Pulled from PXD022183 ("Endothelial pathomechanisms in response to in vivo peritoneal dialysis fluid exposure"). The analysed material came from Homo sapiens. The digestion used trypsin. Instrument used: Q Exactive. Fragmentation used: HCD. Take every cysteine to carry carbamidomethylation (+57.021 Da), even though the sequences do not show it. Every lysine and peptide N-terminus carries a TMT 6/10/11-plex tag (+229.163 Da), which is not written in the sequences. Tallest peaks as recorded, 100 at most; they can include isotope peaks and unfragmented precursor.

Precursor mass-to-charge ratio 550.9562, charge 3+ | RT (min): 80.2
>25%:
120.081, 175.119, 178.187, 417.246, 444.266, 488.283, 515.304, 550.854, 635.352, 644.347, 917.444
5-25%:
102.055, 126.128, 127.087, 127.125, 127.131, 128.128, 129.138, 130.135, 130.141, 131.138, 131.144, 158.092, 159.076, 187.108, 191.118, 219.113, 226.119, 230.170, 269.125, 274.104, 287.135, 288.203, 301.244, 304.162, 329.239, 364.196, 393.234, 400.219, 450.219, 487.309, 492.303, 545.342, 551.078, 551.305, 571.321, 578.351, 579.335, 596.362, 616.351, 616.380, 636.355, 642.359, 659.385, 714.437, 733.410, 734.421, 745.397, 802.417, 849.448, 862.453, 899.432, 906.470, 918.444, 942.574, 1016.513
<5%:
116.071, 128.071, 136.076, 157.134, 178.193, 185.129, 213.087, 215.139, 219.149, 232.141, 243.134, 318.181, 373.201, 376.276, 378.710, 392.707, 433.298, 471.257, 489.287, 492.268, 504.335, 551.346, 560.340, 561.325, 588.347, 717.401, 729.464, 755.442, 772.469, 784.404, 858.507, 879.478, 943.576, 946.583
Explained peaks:
m/z 175.119: y1 +R
m/z 304.162: y2 +E
m/z 417.246: y3 +I
m/z 488.283: y4 +A
m/z 635.352: y5 +F
m/z 318.181: y5^2
m/z 734.421: y6 +V
m/z 849.448: y7 +D
m/z 906.470: y8 +G
m/z 329.239: b1 +V
m/z 444.266: b2 +D
m/z 515.304: b3 +A
m/z 644.347: b4 +E
m/z 745.397: b5 +T
m/z 802.417: b6 +G
m/z 917.444: b7 +D
m/z 1016.513: b8 +V
m/z 158.092: y1-NH3
m/z 287.135: y2-NH3
m/z 400.219: y3-NH3
m/z 471.257: y4-NH3
m/z 717.401: y6-NH3
m/z 784.404: b6-H2O
m/z 899.432: b7-H2O
m/z 301.244: a1
m/z 487.309: a3
m/z 616.351: a4
m/z 157.134: internal AI-CO
m/z 159.076: internal TG
m/z 185.129: internal AI
m/z 191.118: internal FA-CO
m/z 215.139: internal IE-CO
m/z 219.113: internal FA
m/z 243.134: internal IE
m/z 274.104: internal TGD
m/z 102.055: immonium E
m/z 120.081: immonium F
m/z 230.170: tag ion
m/z 126.128: tag reporter
m/z 127.125: tag reporter
m/z 127.131: tag reporter
m/z 128.128: tag reporter
m/z 129.138: tag reporter
m/z 130.135: tag reporter
m/z 130.141: tag reporter
m/z 131.138: tag reporter
m/z 131.144: tag reporter
m/z 489.287: y4 M+1
m/z 636.355: y5 M+1
m/z 918.444: b7 M+1
Proposed peptide: VDAETGDVFAIER
Estimated confidence: very high, 99%
Also possible: none found
PTMs: only the fixed ones
Mass error: +0.3 ppm
Bond coverage: 12 of 12
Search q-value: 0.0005
Protein: Cadherin-5 (CDH5, P33151)
Taxon: Homo sapiens
Observed mass: 1649.847 Da